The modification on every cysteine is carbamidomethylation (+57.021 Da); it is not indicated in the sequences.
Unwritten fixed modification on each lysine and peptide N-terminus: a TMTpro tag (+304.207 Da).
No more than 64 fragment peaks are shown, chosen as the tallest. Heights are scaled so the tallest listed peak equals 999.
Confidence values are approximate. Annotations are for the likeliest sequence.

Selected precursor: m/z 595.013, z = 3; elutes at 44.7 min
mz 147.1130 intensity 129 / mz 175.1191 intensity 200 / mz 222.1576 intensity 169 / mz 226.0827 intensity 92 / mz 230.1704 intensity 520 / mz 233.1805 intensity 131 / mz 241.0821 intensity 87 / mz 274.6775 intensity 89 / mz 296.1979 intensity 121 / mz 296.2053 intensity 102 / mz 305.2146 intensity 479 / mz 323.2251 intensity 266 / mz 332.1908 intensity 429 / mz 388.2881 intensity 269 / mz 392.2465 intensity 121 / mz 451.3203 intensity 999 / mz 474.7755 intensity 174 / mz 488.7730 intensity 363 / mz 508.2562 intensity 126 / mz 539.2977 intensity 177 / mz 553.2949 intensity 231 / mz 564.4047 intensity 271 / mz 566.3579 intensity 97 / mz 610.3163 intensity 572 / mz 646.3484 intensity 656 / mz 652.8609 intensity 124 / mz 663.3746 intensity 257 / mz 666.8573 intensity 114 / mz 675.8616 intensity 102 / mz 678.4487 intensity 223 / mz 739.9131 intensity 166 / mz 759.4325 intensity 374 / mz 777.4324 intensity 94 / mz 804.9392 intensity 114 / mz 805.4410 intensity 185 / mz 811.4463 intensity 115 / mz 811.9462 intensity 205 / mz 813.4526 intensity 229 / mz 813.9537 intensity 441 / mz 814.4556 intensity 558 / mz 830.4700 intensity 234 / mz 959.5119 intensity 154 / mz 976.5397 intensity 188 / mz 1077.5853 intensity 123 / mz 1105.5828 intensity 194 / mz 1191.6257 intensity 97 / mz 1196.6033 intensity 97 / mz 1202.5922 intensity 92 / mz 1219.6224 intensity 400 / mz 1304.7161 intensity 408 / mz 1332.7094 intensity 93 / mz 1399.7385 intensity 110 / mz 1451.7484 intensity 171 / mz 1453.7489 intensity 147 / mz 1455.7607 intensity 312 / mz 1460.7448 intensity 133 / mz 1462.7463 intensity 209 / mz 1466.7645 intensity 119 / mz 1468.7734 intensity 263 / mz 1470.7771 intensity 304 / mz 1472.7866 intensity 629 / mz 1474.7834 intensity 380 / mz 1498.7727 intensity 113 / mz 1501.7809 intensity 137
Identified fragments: 451.3203 -> y1 +K, 564.4047 -> y2 +L, 678.4487 -> y3 +N, 392.2465 -> b1 +S, 274.6775 -> b2^2+ +R, 663.3746 -> b3 +D, 332.1908 -> b3^2+, 976.5397 -> b6 +LAE, 488.7730 -> b6^2+, 1105.5828 -> b7 +E, 553.2949 -> b7^2+, 1219.6224 -> b8 +N, 610.3163 -> b8^2+, 1332.7094 -> b9 +L, 666.8573 -> b9^2+, 646.3484 -> b3-NH3, 759.4325 -> b4-NH3, 830.4700 -> b5-NH3, 959.5119 -> b6-NH3, 1202.5922 -> b8-NH3, 1077.5853 -> a7, 1191.6257 -> a8, 1304.7161 -> a9, 305.2146 -> tag ion
Rank 1: SRDLAEENLK, very high, 99%
Modified residues: only the fixed ones; Molecular formula: C64[13C]14H133N17[15N]4O25; Calculated monoisotopic mass: 1782.0133 Da; Explained intensity: 47%; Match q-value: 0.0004; Source protein: Inositol 1,4,5-triphosphate receptor associated 2 (Irag2, Q60664); Protein's organism: Mus musculus; Order taken from the database: L4-E6

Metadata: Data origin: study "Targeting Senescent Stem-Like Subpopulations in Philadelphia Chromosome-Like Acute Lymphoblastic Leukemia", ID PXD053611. The sample derives from Mus musculus. Sample details: run type: fraction series; material: leukemia cells from xenograft; health: CRLF2-rearranged Ph-like B-cell acute lymphoblastic leukemia; treatment: ruxolitinib in vivo; extract: TiO2 phosphopeptide enrichment; mixed channels: ruxolitinib 0, 3, 7, 28, 56 days in two xenograft models; fraction: 12. The protease here was trypsin. Peptides were fragmented with HCD and the spectra were recorded on Q Exactive HF.